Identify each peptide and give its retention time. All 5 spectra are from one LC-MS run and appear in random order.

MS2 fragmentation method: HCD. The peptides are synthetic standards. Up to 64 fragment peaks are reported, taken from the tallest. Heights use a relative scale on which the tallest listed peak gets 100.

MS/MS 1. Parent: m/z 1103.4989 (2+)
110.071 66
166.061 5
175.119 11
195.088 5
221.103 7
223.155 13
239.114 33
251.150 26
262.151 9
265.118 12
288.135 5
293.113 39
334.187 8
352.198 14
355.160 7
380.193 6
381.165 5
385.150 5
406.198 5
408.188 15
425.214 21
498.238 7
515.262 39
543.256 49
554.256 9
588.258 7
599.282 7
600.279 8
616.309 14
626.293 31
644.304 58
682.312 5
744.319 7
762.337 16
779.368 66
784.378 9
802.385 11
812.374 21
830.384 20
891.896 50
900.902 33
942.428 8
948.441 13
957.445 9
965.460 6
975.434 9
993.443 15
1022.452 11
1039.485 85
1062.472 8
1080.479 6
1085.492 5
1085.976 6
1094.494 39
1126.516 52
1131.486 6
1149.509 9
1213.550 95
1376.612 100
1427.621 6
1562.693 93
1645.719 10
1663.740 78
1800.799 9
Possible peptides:
  YEIHTWYSSPYPQEYSR | 99%
Interpreted peaks:
immonium H 110.071
y1 175.119
internal-HT-H2O 221.103
internal-IH-CO 223.155
internal-HT 239.114
internal-IH 251.150
y2 262.151
a2 265.118
internal-TW 288.135
b2 293.113
internal-IHT-H2O 334.187
internal-IHT 352.198
internal-PQE 355.160
internal-EIH 380.193
b3 406.198
y3-NH3 408.188
y3 425.214
a4 515.262
b4 543.256
y4 554.256
internal-HTWY 588.258
a5 616.309
b5-H2O 626.293
b5 644.304
y5 682.312
y6-NH3 762.337
y6 779.368
a6 802.385
b6-H2O 812.374
b6 830.384
y14-H2O 2+ 891.896
y14 2+ 900.902
y7 942.428
y15-H2O 2+ 948.441
y15 2+ 957.445
b7-H2O 975.434
b7 993.443
y8-NH3 1022.452
y8 1039.485
b8-H2O 1062.472
b8 1080.479
precursor-H2O 2+ 1094.494
y9 1126.516
b9-H2O 1149.509
y10 1213.550
y11 1376.612
b11 1427.621
y12 1562.693
y13-H2O 1645.719
y13 1663.740
y14 1800.799
tR = 35.9 min

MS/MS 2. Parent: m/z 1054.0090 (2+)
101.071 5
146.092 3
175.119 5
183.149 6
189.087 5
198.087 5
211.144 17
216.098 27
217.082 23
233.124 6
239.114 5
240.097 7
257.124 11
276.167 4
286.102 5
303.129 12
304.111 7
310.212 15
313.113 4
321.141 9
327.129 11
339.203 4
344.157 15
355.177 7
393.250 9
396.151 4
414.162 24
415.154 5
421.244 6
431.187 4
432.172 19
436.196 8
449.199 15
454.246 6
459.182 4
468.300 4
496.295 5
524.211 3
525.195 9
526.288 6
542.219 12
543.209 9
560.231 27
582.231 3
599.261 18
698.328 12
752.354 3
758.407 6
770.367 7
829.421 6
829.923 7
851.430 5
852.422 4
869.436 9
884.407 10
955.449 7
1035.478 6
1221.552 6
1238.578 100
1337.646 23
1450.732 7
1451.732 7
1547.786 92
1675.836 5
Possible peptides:
  TDSQQPLVWPAWVYC(cam)TR | 99%
Interpreted peaks:
immonium Q 101.071
y1 175.119
internal-PL-CO 183.149
a2 189.087
internal-SQ-H2O 198.087
internal-PL 211.144
internal-SQ 216.098
b2 217.082
internal-QQ 257.124
y2 276.167
b3-H2O 286.102
b3 304.111
internal-PLV 310.212
internal-QPL 339.203
internal-SQQ 344.157
internal-WPA 355.177
b4-H2O 414.162
b4 432.172
y3 436.196
internal-VWPA 454.246
internal-DSQQ 459.182
internal-PLVW 496.295
b5-H2O 542.219
b5-NH3 543.209
b5 560.231
y4-NH3 582.231
y4 599.261
y5 698.328
b7-H2O 752.354
b7 770.367
y13-H2O 2+ 829.421
y13-H2O 2+ isotope 829.923
b8-H2O 851.430
b8 869.436
y6 884.407
y7 955.449
y8-NH3 1035.478
y9-NH3 1221.552
y9 1238.578
y10 1337.646
y11 1450.732
y11 isotope 1451.732
y12 1547.786
y13 1675.836
tR = 50.6 min

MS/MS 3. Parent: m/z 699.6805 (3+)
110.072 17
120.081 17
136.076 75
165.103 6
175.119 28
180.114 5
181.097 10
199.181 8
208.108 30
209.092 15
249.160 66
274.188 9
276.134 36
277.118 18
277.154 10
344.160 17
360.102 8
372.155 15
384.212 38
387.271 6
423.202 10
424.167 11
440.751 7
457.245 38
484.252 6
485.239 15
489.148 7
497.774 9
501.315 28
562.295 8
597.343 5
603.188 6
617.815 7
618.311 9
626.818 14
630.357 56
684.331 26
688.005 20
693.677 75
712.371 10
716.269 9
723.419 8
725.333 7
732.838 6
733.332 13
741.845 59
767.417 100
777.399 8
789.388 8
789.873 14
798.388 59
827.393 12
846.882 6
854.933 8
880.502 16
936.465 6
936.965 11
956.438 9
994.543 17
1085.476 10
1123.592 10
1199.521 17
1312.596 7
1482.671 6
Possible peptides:
  QPYIIDDEENIHENIVR | 99%
Interpreted peaks:
immonium H 110.072
immonium Y 136.076
y1 175.119
b2-H2O 208.108
b2-NH3 209.092
internal-YI-CO 249.160
y2 274.188
internal-YI 277.154
internal-DDE 360.102
b3-NH3 372.155
y6 2+ 384.212
y3 387.271
y7 2+ 440.751
b4-H2O 484.252
b4-NH3 485.239
internal-DDEE 489.148
y8 2+ 497.774
y4 501.315
y9 2+ 562.295
b5-H2O 597.343
y10-H2O 2+ 617.815
y10-H2O 2+ isotope 618.311
y10 2+ 626.818
y5 630.357
y11 2+ 684.331
precursor-H2O 3+ 693.677
b6-H2O 712.371
b12-H2O 2+ 725.333
y12-H2O 2+ 732.838
y12-NH3 2+ 733.332
y12 2+ 741.845
y6 767.417
y13-H2O 2+ 789.388
y13-NH3 2+ 789.873
y13 2+ 798.388
b7-H2O 827.393
b14-H2O 2+ 846.882
y14 2+ 854.933
y7 880.502
y15 2+ 936.465
y15 2+ isotope 936.965
b8-H2O 956.438
y8 994.543
b9-H2O 1085.476
y9 1123.592
b10-H2O 1199.521
b11-H2O 1312.596
y12 1482.671
tR = 35.3 min

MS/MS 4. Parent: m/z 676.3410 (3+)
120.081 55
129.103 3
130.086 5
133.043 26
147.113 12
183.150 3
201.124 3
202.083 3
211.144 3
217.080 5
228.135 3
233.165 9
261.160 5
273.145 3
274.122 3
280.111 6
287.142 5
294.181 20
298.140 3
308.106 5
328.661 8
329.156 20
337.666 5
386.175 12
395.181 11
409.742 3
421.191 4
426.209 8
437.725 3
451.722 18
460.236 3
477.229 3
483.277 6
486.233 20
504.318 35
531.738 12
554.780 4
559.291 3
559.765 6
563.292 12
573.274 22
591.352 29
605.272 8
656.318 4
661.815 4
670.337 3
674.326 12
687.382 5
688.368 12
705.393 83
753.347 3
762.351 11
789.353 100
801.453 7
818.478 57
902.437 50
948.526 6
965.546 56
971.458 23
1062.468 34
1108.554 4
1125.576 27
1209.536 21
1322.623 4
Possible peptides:
  RGDPFTDLC(cam)FLNSPIFK | 99%
Interpreted peaks:
immonium F 120.081
y1-H2O 129.103
y1-NH3 130.086
immonium C(cam) 133.043
y1 147.113
internal-PI-CO 183.150
internal-NS 202.083
internal-PI 211.144
internal-TD 217.080
internal-LN 228.135
internal-FL-CO 233.165
internal-FL 261.160
internal-LC(cam) 274.122
internal-C(cam)F-CO 280.111
b5 2+ 287.142
y2 294.181
internal-C(cam)F 308.106
b6-H2O 2+ 328.661
b3 329.156
b6 2+ 337.666
b7-H2O 2+ 386.175
b7 2+ 395.181
y7 2+ 409.742
internal-LC(cam)F 421.191
b4 426.209
b8 2+ 451.722
y8 2+ 483.277
y4 504.318
b9 2+ 531.738
y9-NH3 2+ 554.780
y9 2+ 563.292
b5 573.274
y5 591.352
b10 2+ 605.272
b6-H2O 656.318
b11 2+ 661.815
precursor-H2O 3+ 670.337
b6 674.326
y6-H2O 687.382
y6-NH3 688.368
y6 705.393
b13-H2O 2+ 753.347
b13 2+ 762.351
b7 789.353
y7-NH3 801.453
y7 818.478
b8 902.437
y8-NH3 948.526
y8 965.546
b9 1062.468
y9-NH3 1108.554
y9 1125.576
b10 1209.536
b11 1322.623
tR = 54.8 min

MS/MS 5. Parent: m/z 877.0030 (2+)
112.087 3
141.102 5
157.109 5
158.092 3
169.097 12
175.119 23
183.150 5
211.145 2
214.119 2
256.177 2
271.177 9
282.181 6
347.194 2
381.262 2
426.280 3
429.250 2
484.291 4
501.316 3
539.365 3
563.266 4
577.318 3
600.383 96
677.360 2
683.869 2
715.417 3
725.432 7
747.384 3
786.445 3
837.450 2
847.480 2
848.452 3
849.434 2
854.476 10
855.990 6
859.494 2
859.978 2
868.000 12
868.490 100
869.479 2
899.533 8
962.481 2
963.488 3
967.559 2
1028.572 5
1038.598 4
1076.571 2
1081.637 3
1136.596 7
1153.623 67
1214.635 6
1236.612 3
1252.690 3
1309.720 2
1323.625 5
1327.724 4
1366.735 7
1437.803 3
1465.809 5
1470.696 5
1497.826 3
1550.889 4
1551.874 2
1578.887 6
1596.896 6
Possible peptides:
  RVGILGEELADVGGVLR | 99%
Interpreted peaks:
immonium R-NH3 112.087
y1-H2O 157.109
y1-NH3 158.092
y1 175.119
internal-VGG 214.119
b2 256.177
y2-NH3 271.177
b4 426.280
y5 501.316
b5 539.365
b11 2+ 577.318
y6 600.383
b14 2+ 683.869
y7 715.417
b7 725.432
y8 786.445
b8-NH3 837.450
b8 854.476
precursor-H2O 2+ 868.000
precursor-NH3 2+ 868.490
y9 899.533
b9 967.559
y10 1028.572
b10 1038.598
b11-NH3 1136.596
b11 1153.623
y12 1214.635
b12 1252.690
b13 1309.720
y13 1327.724
b14 1366.735
a15 1437.803
b15 1465.809
y15 1497.826
a16 1550.889
b16 1578.887
y16 1596.896
tR = 47.8 min